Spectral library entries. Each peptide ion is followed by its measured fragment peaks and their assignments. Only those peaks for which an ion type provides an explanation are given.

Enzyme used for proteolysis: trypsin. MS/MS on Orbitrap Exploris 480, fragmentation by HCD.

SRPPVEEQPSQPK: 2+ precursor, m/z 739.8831
(1235.607 : 999) b11
(244.166 : 910) y2
(923.458 : 451) b8
(1207.606 : 371) a11
(227.114 : 227) b2-NH3
(1107.547 : 198) b10
(795.399 : 177) b7
(129.102 : 160) y1-H2O
(244.139 : 159) b2
(226.155 : 147) y2-H2O
(556.309 : 146) y5
(147.113 : 123) y1
(618.312 : 120) b11²⁺
(355.197 : 117) y3-NH3
(731.379 : 100) precursor-NH3²⁺
(666.357 : 94) b6
(1089.526 : 75) b10-H2O
(462.234 : 69) b8²⁺
(295.140 : 64) internal QPS-H2O
(313.150 : 64) internal QPS
(354.215 : 60) y3-H2O
(667.347 : 59) y6-NH3
(1079.547 : 53) a10
(1218.609 : 51) y11-NH3
(130.087 : 37) y1-NH3
(554.280 : 37) b10²⁺
(510.759 : 36) b9²⁺
(537.310 : 34) b5
(227.140 : 34) y2-NH3
Est. probability: 99%